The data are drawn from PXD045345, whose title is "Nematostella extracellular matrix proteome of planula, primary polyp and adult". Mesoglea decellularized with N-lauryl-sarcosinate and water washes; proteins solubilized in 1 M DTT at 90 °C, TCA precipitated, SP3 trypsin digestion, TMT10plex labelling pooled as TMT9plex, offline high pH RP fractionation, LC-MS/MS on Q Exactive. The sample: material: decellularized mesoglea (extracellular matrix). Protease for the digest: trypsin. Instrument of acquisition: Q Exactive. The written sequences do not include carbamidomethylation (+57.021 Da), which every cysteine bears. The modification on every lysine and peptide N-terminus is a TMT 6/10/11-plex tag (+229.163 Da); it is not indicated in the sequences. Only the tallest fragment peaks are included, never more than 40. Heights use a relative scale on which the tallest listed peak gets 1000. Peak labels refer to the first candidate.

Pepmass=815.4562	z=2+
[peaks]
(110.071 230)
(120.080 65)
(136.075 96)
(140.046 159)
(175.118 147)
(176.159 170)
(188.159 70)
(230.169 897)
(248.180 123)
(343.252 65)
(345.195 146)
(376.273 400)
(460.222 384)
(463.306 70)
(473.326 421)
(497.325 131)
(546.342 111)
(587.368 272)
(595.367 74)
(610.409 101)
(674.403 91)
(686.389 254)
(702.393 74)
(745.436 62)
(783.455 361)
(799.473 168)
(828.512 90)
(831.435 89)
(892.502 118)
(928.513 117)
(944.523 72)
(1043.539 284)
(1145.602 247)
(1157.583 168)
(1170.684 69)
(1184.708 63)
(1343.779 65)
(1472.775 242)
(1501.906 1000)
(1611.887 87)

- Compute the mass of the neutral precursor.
  Using (m/z − 1.00728) × 2, the mass is 1628.898 Da.

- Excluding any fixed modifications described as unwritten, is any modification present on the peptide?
  Nope.

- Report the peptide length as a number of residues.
  A total of 10 residues.

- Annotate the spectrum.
  376.273  y1
473.326  y2
587.368  y3
702.393  y4
831.435  y5
944.523  y6
1170.684  y8
345.195  b1
460.222  b2
686.389  b4
799.473  b5
928.513  b6
1043.539  b7
1157.583  b8
230.169  cleaved tag

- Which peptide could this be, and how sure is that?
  {"DDLLLEDNPK": 0.99}